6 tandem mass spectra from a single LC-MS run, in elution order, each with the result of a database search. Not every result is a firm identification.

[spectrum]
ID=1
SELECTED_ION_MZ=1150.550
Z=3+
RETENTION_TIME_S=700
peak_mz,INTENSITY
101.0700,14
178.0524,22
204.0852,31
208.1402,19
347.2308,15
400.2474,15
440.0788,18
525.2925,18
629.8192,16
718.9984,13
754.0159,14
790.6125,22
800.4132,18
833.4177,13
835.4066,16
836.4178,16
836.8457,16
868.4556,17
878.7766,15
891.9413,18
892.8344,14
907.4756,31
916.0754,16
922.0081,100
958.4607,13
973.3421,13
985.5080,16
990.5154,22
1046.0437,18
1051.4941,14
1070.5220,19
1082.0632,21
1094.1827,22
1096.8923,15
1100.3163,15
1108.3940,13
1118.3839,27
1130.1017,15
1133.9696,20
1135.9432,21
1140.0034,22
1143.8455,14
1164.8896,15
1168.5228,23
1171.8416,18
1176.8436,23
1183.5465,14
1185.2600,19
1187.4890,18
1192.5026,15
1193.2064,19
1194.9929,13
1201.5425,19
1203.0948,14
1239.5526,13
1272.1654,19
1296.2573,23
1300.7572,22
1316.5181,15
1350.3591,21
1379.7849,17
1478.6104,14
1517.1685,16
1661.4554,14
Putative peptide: VAGESQKPAEEPEGEEPNLEAGPEAADGKDASLK
Assignment confidence: 0.60
Identified fragments: Q immonium (101.0700), y3 (347.2308), y13++ (629.8192), b9 (868.4556), y18++ (891.9413)

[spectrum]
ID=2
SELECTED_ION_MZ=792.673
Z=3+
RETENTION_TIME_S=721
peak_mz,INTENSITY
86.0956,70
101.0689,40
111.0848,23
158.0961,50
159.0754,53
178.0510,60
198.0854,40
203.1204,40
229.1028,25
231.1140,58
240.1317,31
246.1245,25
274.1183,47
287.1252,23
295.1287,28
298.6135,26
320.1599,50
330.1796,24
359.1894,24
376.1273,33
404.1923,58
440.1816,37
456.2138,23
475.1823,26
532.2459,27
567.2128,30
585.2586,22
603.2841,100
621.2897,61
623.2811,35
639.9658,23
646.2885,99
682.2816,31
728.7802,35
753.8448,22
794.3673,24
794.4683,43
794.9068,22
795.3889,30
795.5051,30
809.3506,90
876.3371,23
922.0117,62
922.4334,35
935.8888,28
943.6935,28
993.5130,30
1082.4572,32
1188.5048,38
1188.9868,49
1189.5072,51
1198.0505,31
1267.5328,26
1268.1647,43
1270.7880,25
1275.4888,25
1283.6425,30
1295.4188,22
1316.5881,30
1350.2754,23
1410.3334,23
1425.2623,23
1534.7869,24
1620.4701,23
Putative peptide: MVVC[Carbamidomethyl]TC[Carbamidomethyl]QAESQC[Carbamidomethyl]LYNQNDR
Assignment confidence: 0.90
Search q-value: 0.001
Identified fragments: L/I immonium (86.0956), a2 (203.1204), b2 (231.1140), b3 (330.1796), internal SQC[Carbamidomethyl] (376.1273), y3 (404.1923), y4 (532.2459), y5 (646.2885), y6 (809.3506), y7 (922.4334), y8 (1082.4572)

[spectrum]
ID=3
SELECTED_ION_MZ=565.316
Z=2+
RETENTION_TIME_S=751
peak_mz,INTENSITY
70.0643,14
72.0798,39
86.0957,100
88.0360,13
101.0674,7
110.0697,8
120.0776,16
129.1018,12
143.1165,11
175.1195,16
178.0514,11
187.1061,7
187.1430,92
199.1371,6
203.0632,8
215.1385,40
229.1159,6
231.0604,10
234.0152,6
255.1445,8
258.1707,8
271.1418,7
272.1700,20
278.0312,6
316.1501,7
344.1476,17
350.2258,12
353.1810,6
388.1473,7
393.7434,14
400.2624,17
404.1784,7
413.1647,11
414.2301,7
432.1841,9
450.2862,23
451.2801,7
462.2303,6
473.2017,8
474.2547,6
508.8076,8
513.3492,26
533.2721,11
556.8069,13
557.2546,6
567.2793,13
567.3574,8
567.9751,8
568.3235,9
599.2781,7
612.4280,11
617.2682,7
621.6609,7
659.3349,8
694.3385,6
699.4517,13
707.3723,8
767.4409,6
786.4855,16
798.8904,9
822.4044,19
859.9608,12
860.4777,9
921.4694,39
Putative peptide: DDLSSVLKPR
Assignment confidence: 0.99
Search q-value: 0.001
Identified fragments: P immonium (70.0643), V immonium (72.0798), L/I immonium (86.0957), y1 (175.1195), internal SV (187.1061), a2 (203.0632), internal DL (229.1159), b2 (231.0604), y2-NH3 (255.1445), y2 (272.1700), a3 (316.1501), b3 (344.1476), y6++ (350.2258), y7++ (393.7434), y3 (400.2624), b4-H2O (413.1647), y8++ (450.2862), y4 (513.3492), precursor-NH3++ (556.8069), b6-H2O (599.2781), y5 (612.4280), b6 (617.2682), y6 (699.4517), y7 (786.4855)

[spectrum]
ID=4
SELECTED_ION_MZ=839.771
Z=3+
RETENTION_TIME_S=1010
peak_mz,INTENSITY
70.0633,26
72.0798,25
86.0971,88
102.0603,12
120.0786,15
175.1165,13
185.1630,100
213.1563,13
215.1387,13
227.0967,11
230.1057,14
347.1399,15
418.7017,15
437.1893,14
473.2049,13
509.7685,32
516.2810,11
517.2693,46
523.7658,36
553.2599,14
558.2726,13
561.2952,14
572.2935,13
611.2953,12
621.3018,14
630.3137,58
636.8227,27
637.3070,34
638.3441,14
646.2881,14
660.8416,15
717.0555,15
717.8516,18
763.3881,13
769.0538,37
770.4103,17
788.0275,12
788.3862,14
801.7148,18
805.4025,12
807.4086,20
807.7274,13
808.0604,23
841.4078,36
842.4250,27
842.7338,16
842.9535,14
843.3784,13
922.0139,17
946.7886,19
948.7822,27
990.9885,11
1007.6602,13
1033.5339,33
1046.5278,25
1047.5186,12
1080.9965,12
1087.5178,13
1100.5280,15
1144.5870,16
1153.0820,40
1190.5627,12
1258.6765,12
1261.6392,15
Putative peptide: VIPSQEHLSGPLPEPFTNGEIQK
Assignment confidence: 0.60
Identified fragments: P immonium (70.0633), V immonium (72.0798), L/I immonium (86.0971), F immonium (120.0786), a2 (185.1630), b2 (213.1563), y9++ (517.2693), y11-H2O++ (621.3018), y11++ (630.3137), b6-NH3 (637.3070), y21+++ (769.0538), y15++ (807.4086), y9 (1033.5339), y21++ (1153.0820), b12 (1258.6765)

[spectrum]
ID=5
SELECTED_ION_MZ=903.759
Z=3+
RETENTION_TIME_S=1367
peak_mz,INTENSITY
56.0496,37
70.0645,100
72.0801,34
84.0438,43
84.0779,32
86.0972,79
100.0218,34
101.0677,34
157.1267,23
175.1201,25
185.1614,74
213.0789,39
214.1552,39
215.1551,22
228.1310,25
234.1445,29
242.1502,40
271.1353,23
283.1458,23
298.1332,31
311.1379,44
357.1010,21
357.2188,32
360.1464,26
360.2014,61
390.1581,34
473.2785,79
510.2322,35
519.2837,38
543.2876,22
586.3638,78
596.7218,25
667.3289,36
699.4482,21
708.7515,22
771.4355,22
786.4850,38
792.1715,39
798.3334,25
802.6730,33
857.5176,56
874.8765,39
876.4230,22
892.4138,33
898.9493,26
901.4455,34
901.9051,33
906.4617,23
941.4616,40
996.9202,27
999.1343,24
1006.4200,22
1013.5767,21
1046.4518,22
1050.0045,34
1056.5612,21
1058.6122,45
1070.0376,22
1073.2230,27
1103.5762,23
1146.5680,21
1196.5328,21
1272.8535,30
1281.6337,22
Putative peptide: VLC[Carbamidomethyl]LGDC[Carbamidomethyl]EVTNSGC[Carbamidomethyl]SSLASLLLANR
Assignment confidence: 0.90
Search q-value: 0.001
Identified fragments: V immonium (72.0801), E-H2O immonium (84.0438), L/I immonium (86.0972), y1 (175.1201), a2 (185.1614), y3 (360.2014), y4 (473.2785), b5 (543.2876), y5 (586.3638), y6 (699.4482), y7 (786.4850), y8 (857.5176), b9 (1046.4518)

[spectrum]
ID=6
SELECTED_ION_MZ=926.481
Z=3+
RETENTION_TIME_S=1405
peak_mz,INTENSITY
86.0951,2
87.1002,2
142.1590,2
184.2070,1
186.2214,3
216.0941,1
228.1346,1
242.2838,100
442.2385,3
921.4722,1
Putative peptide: LNMQAILDATASQGEPIQELLVTHGK
Assignment confidence: 0.60
Identified fragments: L/I immonium (86.0951), b2 (228.1346), y4 (442.2385)

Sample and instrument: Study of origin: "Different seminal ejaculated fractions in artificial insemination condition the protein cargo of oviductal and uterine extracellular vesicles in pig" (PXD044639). Sample species: Sus scrofa domesticus. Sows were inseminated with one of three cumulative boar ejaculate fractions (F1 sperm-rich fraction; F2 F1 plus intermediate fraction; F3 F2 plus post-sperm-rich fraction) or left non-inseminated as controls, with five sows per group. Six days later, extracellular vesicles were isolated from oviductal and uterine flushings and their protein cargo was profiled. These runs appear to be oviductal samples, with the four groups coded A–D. The sample: strain: Large White x Landrace crossbred sows; time: day 6 after onset of estrus or insemination; method: Agilent 6550 Q-TOF, reversed-phase C18, positive ESI, auto MS/MS. Digestion enzyme: trypsin. Tandem mass spectra were obtained by CID.